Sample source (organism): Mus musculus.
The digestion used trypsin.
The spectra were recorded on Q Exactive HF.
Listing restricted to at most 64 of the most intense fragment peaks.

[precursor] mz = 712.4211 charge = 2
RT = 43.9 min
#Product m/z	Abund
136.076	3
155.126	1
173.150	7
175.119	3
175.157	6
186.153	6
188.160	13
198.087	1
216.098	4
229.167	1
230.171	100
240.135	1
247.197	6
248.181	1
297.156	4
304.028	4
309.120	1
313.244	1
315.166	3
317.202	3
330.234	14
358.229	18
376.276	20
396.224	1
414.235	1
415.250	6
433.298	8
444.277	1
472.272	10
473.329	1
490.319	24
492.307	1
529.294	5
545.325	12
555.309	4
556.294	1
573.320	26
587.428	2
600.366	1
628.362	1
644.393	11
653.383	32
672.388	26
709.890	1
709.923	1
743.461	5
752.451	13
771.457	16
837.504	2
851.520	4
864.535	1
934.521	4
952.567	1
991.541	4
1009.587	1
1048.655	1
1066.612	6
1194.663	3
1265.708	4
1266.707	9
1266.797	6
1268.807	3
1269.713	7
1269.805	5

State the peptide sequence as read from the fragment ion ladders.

In neutral form, the 2+ precursor at m/z 712.4211 has a mass of 1422.828 Da.

We read the y series from the C-terminus, starting from water plus a proton (19.018):
y1 376.276: +357.258 = K(+229.16)
y2 433.298: +57.022 = G
y3 490.319: +57.021 = G
y4 653.383: +163.064 = Y
y5 752.451: +99.068 = V
y6 851.520: +99.069 = V
y7 952.567: +101.047 = T
y8 1009.587: +57.020 = G
y9 1066.612: +57.025 = G
From the last y ion to the intact peptide (MH+): 357.22 = Q with the terminal +229.16

b ladder, read from the N-terminal end, beginning with a proton (1.007):
b1 358.229: +357.222 = Q with the terminal +229.16
b2 415.250: +57.021 = G
b3 472.272: +57.022 = G
b4 573.320: +101.048 = T
b5 672.388: +99.068 = V
b6 771.457: +99.069 = V
b7 934.521: +163.064 = Y
b8 991.541: +57.020 = G
Whole peptide (MH+, less water) minus the last b ion: 414.28 = a gap that may be G + K(+229.16) (this step gives no order)

Spectrum assigned to [TMT6plex]-QGGTVVYGGK[TMT6plex] (calc. 1422.824 Da).

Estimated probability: 99%
Fragment ions:
376.276 → y1
433.298 → y2
490.319 → y3
653.383 → y4
752.451 → y5
851.520 → y6
952.567 → y7
1009.587 → y8
1066.612 → y9
358.229 → b1
415.250 → b2
472.272 → b3
573.320 → b4
672.388 → b5
771.457 → b6
934.521 → b7
991.541 → b8
555.309 → b4-H2O
556.294 → b4-NH3
330.234 → a1
444.277 → a3
545.325 → a4
644.393 → a5
743.461 → a6
198.087 → internal GGT-H2O
216.098 → internal GGT
315.166 → internal GGTV
136.076 → Y immonium
230.171 → whole tag